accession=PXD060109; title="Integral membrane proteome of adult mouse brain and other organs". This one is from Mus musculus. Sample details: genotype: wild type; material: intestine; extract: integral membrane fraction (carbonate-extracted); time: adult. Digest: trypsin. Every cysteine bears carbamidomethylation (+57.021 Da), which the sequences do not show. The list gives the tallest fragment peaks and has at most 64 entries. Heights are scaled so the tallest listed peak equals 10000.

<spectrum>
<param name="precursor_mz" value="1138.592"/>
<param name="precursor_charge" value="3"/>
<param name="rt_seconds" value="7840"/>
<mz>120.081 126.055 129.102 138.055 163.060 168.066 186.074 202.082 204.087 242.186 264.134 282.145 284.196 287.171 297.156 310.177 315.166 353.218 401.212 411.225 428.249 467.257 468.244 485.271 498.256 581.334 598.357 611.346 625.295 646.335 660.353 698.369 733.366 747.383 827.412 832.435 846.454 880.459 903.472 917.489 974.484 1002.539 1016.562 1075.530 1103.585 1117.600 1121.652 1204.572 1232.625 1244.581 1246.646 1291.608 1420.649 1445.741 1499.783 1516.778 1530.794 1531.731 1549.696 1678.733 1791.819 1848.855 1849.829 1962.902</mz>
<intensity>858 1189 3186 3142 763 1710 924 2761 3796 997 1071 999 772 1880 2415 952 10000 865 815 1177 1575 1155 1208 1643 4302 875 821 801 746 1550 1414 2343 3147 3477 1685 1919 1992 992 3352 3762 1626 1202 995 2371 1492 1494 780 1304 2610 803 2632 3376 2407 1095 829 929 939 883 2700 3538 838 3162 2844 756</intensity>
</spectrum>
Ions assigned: -
Sequence: no reliable match